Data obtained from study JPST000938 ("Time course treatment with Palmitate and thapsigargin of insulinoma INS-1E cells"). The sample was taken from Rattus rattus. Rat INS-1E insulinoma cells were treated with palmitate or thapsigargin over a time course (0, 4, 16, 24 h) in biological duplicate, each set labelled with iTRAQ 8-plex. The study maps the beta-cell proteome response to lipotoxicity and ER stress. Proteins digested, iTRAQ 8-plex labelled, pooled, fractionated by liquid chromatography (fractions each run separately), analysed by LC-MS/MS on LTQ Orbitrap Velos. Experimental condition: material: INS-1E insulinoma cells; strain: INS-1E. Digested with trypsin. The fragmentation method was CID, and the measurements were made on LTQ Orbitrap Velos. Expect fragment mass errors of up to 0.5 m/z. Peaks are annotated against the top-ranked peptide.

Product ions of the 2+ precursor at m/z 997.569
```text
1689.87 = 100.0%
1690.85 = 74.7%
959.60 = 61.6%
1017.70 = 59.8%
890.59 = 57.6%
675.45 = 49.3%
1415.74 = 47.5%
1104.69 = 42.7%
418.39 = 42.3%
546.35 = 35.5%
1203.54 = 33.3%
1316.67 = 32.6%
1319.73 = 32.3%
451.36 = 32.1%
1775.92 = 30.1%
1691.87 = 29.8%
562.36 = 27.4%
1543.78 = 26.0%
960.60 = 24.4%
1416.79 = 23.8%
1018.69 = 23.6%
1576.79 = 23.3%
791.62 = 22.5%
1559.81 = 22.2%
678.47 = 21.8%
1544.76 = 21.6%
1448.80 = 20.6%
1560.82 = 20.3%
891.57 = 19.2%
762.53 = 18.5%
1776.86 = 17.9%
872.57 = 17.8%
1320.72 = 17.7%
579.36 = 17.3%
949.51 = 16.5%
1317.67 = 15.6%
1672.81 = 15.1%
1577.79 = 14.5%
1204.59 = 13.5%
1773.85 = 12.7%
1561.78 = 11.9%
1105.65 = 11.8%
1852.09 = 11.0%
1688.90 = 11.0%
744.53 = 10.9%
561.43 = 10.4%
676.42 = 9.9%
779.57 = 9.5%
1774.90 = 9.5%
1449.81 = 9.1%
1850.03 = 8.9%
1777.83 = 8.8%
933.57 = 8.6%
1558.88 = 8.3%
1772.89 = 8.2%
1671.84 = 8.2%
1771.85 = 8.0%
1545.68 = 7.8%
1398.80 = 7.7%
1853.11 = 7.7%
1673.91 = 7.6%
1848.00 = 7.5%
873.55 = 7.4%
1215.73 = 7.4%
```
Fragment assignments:
  418.39 b1
  451.36 y1
  546.35 b2
  561.43 y2-18
  562.36 y2-17
  579.36 y2
  675.45 b3
  676.42 b3+i
  678.47 y3
  744.53 b4-18
  762.53 b4
  791.62 y4
  872.57 b5-18
  890.59 b5
  891.57 b5+i
  949.51 a6
  959.60 b6-18
  1017.70 y6
  1018.69 y6+i
  1104.69 y7
  1105.65 y7+i
  1203.54 b8
  1204.59 b8+i
  1215.73 y8-17
  1316.67 b9
  1317.67 b9+i
  1319.73 y9
  1320.72 y9+i
  1398.80 b10-17
  1415.74 b10
  1416.79 b10+i
  1448.80 y10
  1449.81 y10+i
  1543.78 b11
  1544.76 b11+i
  1558.88 y11-18
  1559.81 y11-17
  1560.82 y11-17+i
  1576.79 y11
  1577.79 y11+i
Best candidate: (+304.21)-LQESQSPELVQK(+304.21)
How sure: 99%
Alternative assignments: none in contention
Modifications: an iTRAQ 8-plex tag on the N-terminus and an iTRAQ 8-plex tag on K12 | Formula: C73[13C]14H148N22[15N]2O28 | Calculated monoisotopic mass: 1993.1305 Da | Explained intensity: 69% | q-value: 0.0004 | Observed mass: 1993.123 Da | Residues the ladder does not order: P7-E8